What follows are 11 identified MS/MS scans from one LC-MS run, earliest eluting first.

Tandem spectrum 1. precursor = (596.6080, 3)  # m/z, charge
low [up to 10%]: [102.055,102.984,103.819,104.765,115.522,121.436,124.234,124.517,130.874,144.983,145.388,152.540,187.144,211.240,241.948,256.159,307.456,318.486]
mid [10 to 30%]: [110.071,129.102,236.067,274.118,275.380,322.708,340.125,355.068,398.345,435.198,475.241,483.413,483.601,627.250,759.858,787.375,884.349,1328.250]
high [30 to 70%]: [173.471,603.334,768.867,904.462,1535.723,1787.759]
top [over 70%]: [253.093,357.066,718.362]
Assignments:
ion	m/z
y4	603.334
y5 +D	718.362
y7 +SV	904.462
y12	1535.723
b2 +DH	253.093
b3 +S	340.125
b5 +WT	627.250
b7 +EQ	884.349
y1-H2O	129.102
y12-NH3 2+	759.858
internal SW	274.118
internal DYR	435.198
imm E	102.055
imm H	110.071
Best candidate: DHSWTEQSVDYRHK
Certainty: 0.90
Next best: n/a
Molecular formula: C77H110N24O26; Measured neutral mass: 1786.802 Da

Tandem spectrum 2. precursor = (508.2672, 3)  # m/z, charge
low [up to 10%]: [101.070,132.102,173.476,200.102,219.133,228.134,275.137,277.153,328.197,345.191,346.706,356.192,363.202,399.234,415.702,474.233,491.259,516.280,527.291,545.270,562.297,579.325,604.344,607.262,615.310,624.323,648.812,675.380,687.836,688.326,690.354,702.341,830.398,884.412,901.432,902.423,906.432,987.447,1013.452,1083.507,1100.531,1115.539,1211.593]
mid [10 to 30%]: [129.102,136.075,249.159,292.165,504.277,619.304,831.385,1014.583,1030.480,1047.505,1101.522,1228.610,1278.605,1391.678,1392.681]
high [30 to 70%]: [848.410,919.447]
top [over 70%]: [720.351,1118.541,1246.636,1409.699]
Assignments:
ion	m/z
y1 +L	132.102
y2 +S	219.133
y4 +RE	504.277
y5 +D	619.304
y6 +T	720.351
y7 +Q	848.410
y8 +A	919.447
y9 +Q	1047.505
y10 +A	1118.541
y11 +K	1246.636
y12 +Y	1409.699
b2 +IY	277.153
b5 +KAQ	604.344
b6 +A	675.380
b12	1391.678
y6-H2O	702.341
y7-H2O	830.398
y7-NH3	831.385
y7-H2O 2+	415.702
y8-H2O	901.432
y8-NH3	902.423
y9-NH3	1030.480
y10-H2O	1100.531
y10-NH3	1101.522
y11-NH3 2+	615.310
y12-NH3	1392.681
b12-NH3 2+	687.836
a2	249.159
internal AQ	200.102
internal YK	292.165
internal KAQ	328.197
internal YKA	363.202
internal KAQA	399.234
internal YKAQ	491.259
imm Q	101.070
imm Y	136.075
Best candidate: IYKAQAQTDRESL
Certainty: 0.99
Next best: n/a
Molecular formula: C65H107N19O23; Measured neutral mass: 1521.780 Da

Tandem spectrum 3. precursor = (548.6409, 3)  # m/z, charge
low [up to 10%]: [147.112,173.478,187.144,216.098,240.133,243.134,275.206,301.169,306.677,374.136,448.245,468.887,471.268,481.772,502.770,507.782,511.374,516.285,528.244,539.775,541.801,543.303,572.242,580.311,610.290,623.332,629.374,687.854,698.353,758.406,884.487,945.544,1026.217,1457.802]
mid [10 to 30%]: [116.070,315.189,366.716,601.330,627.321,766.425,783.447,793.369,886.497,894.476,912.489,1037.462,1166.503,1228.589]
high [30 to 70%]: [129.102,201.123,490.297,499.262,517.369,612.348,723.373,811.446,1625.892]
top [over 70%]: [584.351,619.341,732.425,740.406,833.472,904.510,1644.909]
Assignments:
ion	m/z
y1 +K	147.112
y2 +K	275.206
y4 +SQ	490.297
y5 +E	619.341
y6 +L	732.425
y6 2+	366.716
y7 +T	833.472
y8 +A	904.510
b4	499.262
b5 +I	612.348
b5 2+	306.677
b6 +Q	740.406
b7 +A	811.446
b8 +T	912.489
y1-H2O	129.102
y5-H2O	601.330
y5-H2O 2+	301.169
y8-H2O	886.497
y9-H2O 2+	507.782
b6-NH3	723.373
b8-H2O	894.476
a2	201.123
a4	471.268
a5	584.351
a7	783.447
internal SQ	216.098
internal LE	243.134
Best candidate: IDRNIQATLESQKK
Certainty: 0.99
Next best: n/a
Molecular formula: C69H122N22O24; Measured neutral mass: 1642.901 Da

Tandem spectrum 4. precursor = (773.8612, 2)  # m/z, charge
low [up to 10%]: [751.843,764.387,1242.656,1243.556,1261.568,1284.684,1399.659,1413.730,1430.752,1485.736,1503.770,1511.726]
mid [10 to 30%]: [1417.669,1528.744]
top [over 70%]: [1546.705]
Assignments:
ion	m/z
y11	1261.568
y12 +R	1417.669
b11	1243.556
b12 +R	1399.659
parent	1546.705
Best candidate: ERGYSFTTTAERE
Certainty: 0.90
Next best: n/a
Molecular formula: C65H99N19O25; Measured neutral mass: 1545.708 Da

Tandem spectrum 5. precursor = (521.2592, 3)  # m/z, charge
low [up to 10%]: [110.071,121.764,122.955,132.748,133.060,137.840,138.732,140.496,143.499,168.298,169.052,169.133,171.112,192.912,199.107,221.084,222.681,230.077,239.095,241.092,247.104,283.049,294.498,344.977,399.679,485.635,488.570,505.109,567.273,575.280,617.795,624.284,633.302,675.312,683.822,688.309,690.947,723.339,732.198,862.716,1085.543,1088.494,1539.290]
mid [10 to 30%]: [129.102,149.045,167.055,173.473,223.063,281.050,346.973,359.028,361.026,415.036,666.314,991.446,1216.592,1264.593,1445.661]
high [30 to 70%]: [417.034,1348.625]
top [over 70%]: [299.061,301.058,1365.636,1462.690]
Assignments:
ion	m/z
y1 +N	133.060
y2 +N	247.104
y5 +AEK	575.280
y11	1264.593
y12 +T	1365.636
y13 +P	1462.690
y2-NH3	230.077
y11-NH3 2+	624.284
y13-NH3	1445.661
y13-NH3 2+	723.339
a2	169.133
Best candidate: VPTDEARAFAEKNN
Certainty: 0.90
Next best: n/a
Molecular formula: C66H104N20O24; Measured neutral mass: 1560.756 Da

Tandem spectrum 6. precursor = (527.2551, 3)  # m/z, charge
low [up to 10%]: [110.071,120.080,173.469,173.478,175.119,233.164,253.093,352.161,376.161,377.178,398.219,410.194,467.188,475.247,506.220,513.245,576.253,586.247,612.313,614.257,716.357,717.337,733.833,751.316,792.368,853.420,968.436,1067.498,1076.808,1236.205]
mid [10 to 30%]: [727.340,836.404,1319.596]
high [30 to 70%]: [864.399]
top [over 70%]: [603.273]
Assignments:
ion	m/z
y1 +R	175.119
y3 +SD	377.178
y4 +E	506.220
y5 +P	603.273
y6 +I	716.357
y7 +H	853.420
y8 +D	968.436
y11 +HDV	1319.596
y12 2+ +F	733.833
b3 +IFH	398.219
b4 +D	513.245
b5 +V	612.313
b6 +D	727.340
b7 +H	864.399
y5-NH3	586.247
a2	233.164
a7	836.404
internal HD	253.093
internal HDV	352.161
internal HDVD	467.188
imm H	110.071
imm F	120.080
Best candidate: IFHDVDHIPESDR
Certainty: 0.99
Next best: n/a
Molecular formula: C69H102N20O23; Measured neutral mass: 1578.743 Da

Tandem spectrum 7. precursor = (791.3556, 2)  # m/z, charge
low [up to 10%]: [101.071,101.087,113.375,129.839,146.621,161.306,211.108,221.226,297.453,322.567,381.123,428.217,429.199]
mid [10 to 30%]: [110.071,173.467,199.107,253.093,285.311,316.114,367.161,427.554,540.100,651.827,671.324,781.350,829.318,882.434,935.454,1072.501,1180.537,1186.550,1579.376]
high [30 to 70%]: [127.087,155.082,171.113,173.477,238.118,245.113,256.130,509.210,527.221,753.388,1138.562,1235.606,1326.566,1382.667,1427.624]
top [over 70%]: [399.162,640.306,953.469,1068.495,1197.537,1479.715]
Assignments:
ion	m/z
y3 +HDQ	399.162
y4 +Q	527.221
y5 +I	640.306
y6 +I	753.388
y7 +E	882.434
y8 +A	953.469
y9 +D	1068.495
y10 +E	1197.537
y11 +E	1326.566
y12 +T	1427.624
b2 +GP	155.082
b3 +T	256.130
b8	829.318
y4-H2O	509.210
y8-H2O	935.454
b3-H2O	238.118
b4-H2O	367.161
a2	127.087
internal PT-CO	171.113
internal PT	199.107
internal HD	253.093
internal EDA	316.114
internal DAEI	429.199
imm Q	101.071
imm H	110.071
Best candidate: GPTEEDAEIIQHDQ
Certainty: 0.99
Next best: n/a
Molecular formula: C65H100N18O28; Measured neutral mass: 1580.697 Da

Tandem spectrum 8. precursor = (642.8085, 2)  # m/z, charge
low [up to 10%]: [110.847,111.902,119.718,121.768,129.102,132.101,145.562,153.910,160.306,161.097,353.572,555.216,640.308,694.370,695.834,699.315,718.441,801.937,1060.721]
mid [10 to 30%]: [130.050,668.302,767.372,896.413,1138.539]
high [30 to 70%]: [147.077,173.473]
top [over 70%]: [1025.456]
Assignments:
ion	m/z
y1 +Q	147.077
b6	555.216
b7 +L	668.302
b8 +V	767.372
b9 +E	896.413
b10 +E	1025.456
b11 +I	1138.539
y1-NH3	130.050
a7	640.308
Best candidate: GDSSAHLVEEIQ
Certainty: 0.99
Next best: n/a
Molecular formula: C53H85N15O22; Measured neutral mass: 1283.602 Da

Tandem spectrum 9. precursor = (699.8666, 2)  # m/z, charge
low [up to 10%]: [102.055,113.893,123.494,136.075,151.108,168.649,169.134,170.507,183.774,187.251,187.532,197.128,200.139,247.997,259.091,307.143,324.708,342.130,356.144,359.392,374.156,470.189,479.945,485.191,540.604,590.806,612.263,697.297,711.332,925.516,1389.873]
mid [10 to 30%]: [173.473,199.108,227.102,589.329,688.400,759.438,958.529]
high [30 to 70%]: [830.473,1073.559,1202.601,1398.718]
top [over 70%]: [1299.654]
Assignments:
ion	m/z
y5	589.329
y6 +V	688.400
y7 +A	759.438
y8 +A	830.473
y9 +Q	958.529
y10 +D	1073.559
y11 +E	1202.601
y12 +P	1299.654
b2 +VP	197.128
b7	711.332
y1-H2O	102.055
a2	169.134
parent	1398.718
internal PE-CO	199.108
internal PE	227.102
internal PED	342.130
internal PEDQ	470.189
internal PEDQAA	612.263
Best candidate: VPEDQAAVALERT
Certainty: 0.99
Next best: n/a
Molecular formula: C59H99N17O22; Measured neutral mass: 1397.719 Da

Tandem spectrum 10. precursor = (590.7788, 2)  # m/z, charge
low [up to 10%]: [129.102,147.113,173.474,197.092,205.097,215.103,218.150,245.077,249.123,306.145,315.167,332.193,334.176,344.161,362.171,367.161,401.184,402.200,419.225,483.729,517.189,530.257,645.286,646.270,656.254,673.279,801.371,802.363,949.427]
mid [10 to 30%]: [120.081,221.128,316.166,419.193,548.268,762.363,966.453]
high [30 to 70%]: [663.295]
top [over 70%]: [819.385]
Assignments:
ion	m/z
y5	362.171
y9	762.363
y11 +GF	966.453
b2 +VD	215.103
b4 +GF	419.193
b8	819.385
y5-H2O	344.161
b2-H2O	197.092
b4-H2O	401.184
b8-H2O	801.371
internal GF	205.097
internal FT-CO	221.128
internal FT	249.123
internal GFT	306.145
internal VGAS	315.167
imm F	120.081
Best candidate: VDGFTAEVGASGA
Certainty: 0.90
Next best: n/a
Molecular formula: C50H77N13O20; Measured neutral mass: 1179.543 Da

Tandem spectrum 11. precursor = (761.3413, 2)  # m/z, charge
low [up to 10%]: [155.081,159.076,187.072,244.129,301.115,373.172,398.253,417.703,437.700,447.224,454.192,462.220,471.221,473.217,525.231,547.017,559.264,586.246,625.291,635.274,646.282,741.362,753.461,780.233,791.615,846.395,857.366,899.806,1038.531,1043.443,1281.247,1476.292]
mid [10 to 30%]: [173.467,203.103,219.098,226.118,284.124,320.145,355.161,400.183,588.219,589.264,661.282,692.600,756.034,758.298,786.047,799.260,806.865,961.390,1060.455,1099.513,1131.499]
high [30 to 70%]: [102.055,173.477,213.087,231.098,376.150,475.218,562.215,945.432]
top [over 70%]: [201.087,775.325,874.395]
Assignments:
ion	m/z
y2 +EA	219.098
y3 +T	320.145
y5 +AA	462.220
b2 +GE	187.072
b3 +P	284.124
b5 +DY	562.215
b6 +V	661.282
b7 +N	775.325
b9 +GE	961.390
b10 +V	1060.455
b11 +A	1131.499
y2-H2O	201.087
y4-H2O	373.172
b7-NH3	758.298
a2	159.076
internal AAT-H2O	226.118
internal AAT	244.129
internal NGE	301.115
internal PDY	376.150
internal VNGE	400.183
internal PDYV	475.218
internal PDYVN	589.264
internal PDYVNG	646.282
imm E	102.055
Best candidate: GEPDYVNGEVAATEA
Certainty: 0.99
Next best: n/a
Molecular formula: C64H96N16O27; Measured neutral mass: 1520.668 Da

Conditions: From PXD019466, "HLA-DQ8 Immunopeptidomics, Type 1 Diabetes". Species sampled: Homo sapiens. Sample conditions: material: B lymphoblastoid cells (EBV-transformed), HLA-DQ8 immunopurified peptides; extract: anti-HLA-DQ immunoaffinity, acid elution. No protease step here; the peptides were measured undigested. Tandem mass spectra were obtained on Orbitrap Fusion.